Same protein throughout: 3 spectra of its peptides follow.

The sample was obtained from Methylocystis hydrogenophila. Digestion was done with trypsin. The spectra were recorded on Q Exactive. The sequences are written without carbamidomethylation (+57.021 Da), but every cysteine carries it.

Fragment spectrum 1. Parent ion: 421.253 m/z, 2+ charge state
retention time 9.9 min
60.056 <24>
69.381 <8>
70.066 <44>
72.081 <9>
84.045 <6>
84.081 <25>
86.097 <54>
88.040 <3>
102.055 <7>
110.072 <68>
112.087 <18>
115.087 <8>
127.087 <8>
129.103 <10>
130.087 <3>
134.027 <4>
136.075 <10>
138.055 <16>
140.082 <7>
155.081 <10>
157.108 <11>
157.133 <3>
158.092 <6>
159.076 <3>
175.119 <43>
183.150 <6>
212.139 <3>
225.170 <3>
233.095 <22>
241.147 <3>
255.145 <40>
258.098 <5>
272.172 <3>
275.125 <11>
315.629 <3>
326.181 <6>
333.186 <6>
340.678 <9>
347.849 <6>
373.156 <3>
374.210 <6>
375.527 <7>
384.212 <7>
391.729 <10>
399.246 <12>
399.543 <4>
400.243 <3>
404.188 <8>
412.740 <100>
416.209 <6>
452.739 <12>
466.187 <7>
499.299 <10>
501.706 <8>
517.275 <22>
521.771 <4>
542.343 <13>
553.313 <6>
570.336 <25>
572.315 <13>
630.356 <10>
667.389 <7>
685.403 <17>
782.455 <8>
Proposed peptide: RLTQAPR
ID confidence: 99%
Assigned peaks: 70.066 imm(P), 84.045 imm(Q-NH3), 86.097 imm(L/I), 112.087 imm(R-NH3), 157.108 y1-H2O, 158.092 y1-NH3, 175.119 y1, 241.147 b4-H2O(2+), 255.145 y2-NH3, 272.172 y2, 326.181 y3-NH3, 412.740 prec-NH3(2+), 499.299 b4, 542.343 a5, 553.313 b5-NH3, 570.336 b5, 572.315 y5, 667.389 b6, 685.403 y6

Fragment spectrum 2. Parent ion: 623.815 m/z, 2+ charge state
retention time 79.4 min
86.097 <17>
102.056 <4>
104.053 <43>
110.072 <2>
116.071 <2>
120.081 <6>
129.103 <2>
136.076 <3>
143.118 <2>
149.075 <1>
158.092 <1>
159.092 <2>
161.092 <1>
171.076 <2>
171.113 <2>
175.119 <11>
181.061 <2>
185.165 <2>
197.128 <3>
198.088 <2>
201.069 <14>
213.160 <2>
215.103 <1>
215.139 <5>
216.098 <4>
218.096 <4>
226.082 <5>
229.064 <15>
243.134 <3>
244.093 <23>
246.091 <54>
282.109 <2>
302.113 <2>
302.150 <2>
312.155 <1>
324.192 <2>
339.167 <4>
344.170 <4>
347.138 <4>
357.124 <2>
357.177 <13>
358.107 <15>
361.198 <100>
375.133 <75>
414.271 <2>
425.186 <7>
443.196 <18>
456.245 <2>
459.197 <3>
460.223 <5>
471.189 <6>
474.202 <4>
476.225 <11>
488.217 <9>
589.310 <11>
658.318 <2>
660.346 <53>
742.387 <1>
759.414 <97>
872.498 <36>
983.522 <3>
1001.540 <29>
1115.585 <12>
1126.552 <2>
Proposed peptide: MNEIVAIDWR
ID confidence: 99%
Assigned peaks: 86.097 imm(L/I), 102.056 imm(E), 104.053 imm(M), 143.118 internal VA-CO, 158.092 y1-NH3, 159.092 imm(W), 171.113 internal VA, 175.119 y1, 185.165 internal IV-CO, 213.160 internal IV, 215.139 internal EI-CO, 216.098 internal NE-CO, 218.096 a2, 226.082 internal NE-H2O, 229.064 b2-NH3, 243.134 internal EI, 244.093 internal NE, 246.091 b2, 302.113 internal DW, 339.167 internal NEI-H2O, 344.170 y2-NH3, 347.138 a3, 357.124 b3-H2O, 357.177 internal NEI, 358.107 b3-NH3, 361.198 y2, 375.133 b3, 456.245 internal NEIV, 459.197 y3-NH3, 460.223 a4, 471.189 b4-NH3, 476.225 y3, 488.217 b4, 589.310 y4, 658.318 b6, 660.346 y5, 742.387 y6-NH3, 759.414 y6, 872.498 y7, 983.522 y8-H2O, 1001.540 y8, 1115.585 y9

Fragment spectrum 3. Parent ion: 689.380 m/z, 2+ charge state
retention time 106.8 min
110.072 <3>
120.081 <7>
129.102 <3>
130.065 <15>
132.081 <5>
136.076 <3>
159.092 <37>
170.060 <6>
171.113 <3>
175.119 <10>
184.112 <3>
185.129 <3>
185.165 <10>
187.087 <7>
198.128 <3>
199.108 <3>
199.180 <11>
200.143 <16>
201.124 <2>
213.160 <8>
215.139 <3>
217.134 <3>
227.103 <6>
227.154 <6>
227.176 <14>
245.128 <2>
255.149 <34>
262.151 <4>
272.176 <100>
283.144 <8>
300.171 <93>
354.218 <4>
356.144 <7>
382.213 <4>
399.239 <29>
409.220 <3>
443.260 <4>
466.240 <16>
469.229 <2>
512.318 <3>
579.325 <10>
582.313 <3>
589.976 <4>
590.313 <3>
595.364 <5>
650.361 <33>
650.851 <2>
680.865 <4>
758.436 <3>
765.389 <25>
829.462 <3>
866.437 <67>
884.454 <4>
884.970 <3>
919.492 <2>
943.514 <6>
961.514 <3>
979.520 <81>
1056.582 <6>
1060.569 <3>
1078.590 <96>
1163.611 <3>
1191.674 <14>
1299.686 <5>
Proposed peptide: WLVLTDALGFSR
ID confidence: 99%
Assigned peaks: 120.081 imm(F), 159.092 imm(W), 171.113 internal LG, 175.119 y1, 185.129 internal AL, 185.165 internal LV-CO, 213.160 internal LV, 215.139 internal LT, 262.151 y2, 272.176 a2, 300.171 b2, 399.239 b3, 409.220 y3, 466.240 y4, 512.318 b4, 579.325 y5, 595.364 b5-H2O, 650.361 y6, 680.865 prec-NH3(2+), 765.389 y7, 866.437 y8, 961.514 y9-H2O, 979.520 y9, 1060.569 y10-H2O, 1078.590 y10, 1191.674 y11

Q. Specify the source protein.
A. Pyrroloquinoline-quinone synthase (pqqC, A0ABX6EKJ2, Methylocystis rosea).

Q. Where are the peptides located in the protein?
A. MNEIVAIDWR (1-10), WLVLTDALGFSR (106-117), RLTQAPR (188-194).

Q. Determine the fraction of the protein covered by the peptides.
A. The protein has 256 residues and they cover 29 of them (11%).